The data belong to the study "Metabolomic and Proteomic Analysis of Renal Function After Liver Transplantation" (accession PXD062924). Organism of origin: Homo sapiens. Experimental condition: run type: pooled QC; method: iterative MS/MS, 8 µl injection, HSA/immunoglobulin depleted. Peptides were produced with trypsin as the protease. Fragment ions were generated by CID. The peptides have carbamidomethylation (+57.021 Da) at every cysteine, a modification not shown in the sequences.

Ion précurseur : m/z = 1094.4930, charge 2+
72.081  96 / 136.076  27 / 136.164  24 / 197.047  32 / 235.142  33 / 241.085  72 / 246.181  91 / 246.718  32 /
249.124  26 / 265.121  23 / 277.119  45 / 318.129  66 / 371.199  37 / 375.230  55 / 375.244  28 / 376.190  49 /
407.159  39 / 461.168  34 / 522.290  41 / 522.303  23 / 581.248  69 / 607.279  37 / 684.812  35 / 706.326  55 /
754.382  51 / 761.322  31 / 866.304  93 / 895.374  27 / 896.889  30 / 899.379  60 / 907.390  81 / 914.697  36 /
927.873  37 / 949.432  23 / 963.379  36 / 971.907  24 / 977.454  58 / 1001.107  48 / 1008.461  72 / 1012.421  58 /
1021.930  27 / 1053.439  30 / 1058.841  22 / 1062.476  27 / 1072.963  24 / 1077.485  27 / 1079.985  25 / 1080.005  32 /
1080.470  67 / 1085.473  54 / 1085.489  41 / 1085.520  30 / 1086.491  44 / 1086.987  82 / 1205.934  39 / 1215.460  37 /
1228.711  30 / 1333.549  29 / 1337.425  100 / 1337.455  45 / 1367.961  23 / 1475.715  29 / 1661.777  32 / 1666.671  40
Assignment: AYYENSPQQVFSTEFEVK with a sodium ion in place of a proton (+21.982 Da) (unlocalised)
Certainty: tentative, 40%
Neutral mass: 2186.971 Da
Explained peaks: {"72.081": "V immonium", "246.181": "y2", "1008.461": "y8", "977.454": "y16++", "522.290": "y4", "1085.489": "parent-H2O++", "1661.777": "y14", "136.076": "Y immonium"}